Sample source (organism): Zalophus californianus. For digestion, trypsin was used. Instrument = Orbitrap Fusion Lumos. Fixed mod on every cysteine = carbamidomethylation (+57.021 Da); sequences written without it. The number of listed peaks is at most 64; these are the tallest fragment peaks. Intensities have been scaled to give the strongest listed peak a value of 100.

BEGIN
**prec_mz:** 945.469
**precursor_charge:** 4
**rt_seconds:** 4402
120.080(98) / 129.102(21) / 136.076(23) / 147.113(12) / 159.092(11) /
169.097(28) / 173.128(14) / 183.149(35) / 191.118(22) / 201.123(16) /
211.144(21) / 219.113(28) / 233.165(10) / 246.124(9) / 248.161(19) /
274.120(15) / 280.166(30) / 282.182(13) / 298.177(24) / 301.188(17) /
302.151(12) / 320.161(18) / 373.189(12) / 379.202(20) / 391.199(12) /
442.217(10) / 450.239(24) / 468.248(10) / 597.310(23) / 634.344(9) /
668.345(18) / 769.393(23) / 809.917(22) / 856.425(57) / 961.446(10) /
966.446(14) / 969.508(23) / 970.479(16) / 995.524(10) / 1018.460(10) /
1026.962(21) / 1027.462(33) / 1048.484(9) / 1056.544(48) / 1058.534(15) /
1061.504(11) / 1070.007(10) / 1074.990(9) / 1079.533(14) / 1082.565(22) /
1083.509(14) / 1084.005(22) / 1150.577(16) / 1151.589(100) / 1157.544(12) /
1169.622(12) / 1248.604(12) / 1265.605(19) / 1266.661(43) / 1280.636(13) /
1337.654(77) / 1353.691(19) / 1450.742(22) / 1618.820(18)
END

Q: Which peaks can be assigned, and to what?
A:
- y1 +K, 147.113
- y2 +T, 248.161
- y3 +M, 379.202
- y4 +A, 450.239
- y5 +F, 597.310
- y6 +A, 668.345
- y7 +T, 769.393
- y8 +S, 856.425
- y9 +I, 969.508
- y10 +S, 1056.544
- y11 +L, 1169.622
- b2 +FA, 219.113
- b3 +T, 320.161
- b4 +A, 391.199
- b8, 966.446
- b9 +L, 1079.533
- b10 +A, 1150.577
- b11 +D, 1265.605
- b18 2+, 1026.962
- b19 2+ +I, 1083.509
- y1-H2O, 129.102
- b3-H2O, 302.151
- b4-H2O, 373.189
- b19-NH3 2+, 1074.990
- a2, 191.118
- LS-CO internal, 173.128
- PL-CO internal, 183.149
- LS internal, 201.123
- PL internal, 211.144
- LSP-H2O internal, 280.166
- LSP internal, 298.177
- Imm-F, 120.080
- Imm-Y, 136.076
- b18 2+ M+1, 1027.462
- b19 2+ M+1, 1084.005

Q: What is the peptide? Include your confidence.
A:
* FATAFYQHLADSKNDNDNIFLSPLSISTAFAMTK, probability 0.99